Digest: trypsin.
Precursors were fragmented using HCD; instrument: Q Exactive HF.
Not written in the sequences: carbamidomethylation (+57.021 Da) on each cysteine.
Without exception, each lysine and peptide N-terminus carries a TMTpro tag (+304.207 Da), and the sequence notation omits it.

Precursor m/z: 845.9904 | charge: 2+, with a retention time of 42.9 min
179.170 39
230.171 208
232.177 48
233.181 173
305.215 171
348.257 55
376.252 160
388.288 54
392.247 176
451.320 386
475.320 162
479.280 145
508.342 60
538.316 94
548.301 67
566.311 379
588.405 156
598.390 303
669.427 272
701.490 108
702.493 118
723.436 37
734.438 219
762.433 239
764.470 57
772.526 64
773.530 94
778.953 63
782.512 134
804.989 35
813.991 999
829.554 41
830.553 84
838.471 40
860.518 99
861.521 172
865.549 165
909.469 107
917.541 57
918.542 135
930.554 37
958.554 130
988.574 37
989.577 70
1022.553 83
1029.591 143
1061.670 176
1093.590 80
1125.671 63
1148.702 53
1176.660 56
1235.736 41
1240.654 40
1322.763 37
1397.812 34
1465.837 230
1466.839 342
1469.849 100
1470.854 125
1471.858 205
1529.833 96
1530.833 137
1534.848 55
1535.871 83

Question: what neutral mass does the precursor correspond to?
1689.966 Da = 2 × (m/z − 1.00728).

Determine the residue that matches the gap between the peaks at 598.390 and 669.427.
The peaks are 71.037 apart, matching alanine (A) with residue mass 71.037.

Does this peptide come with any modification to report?
The answer is yes: oxidation on M6.

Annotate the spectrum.
451.32 [y_1 +K]; 598.39 [y_2 +F]; 669.43 [y_3 +A]; 782.51 [y_4 +L]; 1125.67 [y_7 +PVM[Oxidation]]; 392.25 [b_1 +S]; 479.28 [b_2 +S]; 566.31 [b_3 +S]; 762.43 [b_5 +PV]; 909.47 [b_6 +M[Oxidation]]; 1022.55 [b_7 +L]; 1093.59 [b_8 +A]; 1240.65 [b_9 +F]; 865.55 [y_5-CH4SO]; 1061.67 [y_7-CH4SO]; 1148.70 [y_8-CH4SO]; 1235.74 [y_9-CH4SO]; 548.30 [b_3-H2O]; 958.55 [b_7-CH4SO]; 1029.59 [b_8-CH4SO]; 1176.66 [b_9-CH4SO]; 538.32 [a_3]; 734.44 [a_5]; 813.99 [p-CH4SO++]; 305.22 [whole tag]

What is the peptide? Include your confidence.
SSSPVM[Oxidation]LAFK
Match confidence: 99%

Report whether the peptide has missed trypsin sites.
No, none.